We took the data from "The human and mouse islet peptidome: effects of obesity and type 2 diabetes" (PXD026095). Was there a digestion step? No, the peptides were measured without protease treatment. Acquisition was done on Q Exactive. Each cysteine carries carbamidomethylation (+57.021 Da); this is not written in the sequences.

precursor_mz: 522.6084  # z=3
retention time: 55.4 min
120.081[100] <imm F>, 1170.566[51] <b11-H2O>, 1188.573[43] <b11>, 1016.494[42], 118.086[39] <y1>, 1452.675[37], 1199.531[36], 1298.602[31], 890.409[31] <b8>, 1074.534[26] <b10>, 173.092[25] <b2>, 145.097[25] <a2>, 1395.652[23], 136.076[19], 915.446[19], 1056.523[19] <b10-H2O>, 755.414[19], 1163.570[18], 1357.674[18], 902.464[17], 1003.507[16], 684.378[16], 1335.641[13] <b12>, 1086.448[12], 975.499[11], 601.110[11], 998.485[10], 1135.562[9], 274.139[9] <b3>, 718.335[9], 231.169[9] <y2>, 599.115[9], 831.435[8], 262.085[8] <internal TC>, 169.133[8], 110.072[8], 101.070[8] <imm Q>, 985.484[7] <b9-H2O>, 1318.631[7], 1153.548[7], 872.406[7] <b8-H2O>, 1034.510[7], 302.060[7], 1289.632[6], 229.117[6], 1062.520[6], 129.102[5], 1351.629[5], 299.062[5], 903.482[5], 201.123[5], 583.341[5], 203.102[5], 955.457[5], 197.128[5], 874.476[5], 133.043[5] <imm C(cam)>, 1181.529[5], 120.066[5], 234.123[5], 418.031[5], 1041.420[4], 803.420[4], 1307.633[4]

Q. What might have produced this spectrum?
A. TATCATQRLANFLV
Reliability: 0.99

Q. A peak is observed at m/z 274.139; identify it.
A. The annotation at m/z 274.139 is b3, which stands for the first 3 residues (TAT), charge 1+.

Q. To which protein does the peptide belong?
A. Islet amyloid polypeptide (IAPP, P10997, Homo sapiens), residues 37 to 50 (other genes whose proteins hold it: 1).

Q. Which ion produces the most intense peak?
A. The annotation at m/z 120.081 is imm F, which stands for the immonium ion of phenylalanine.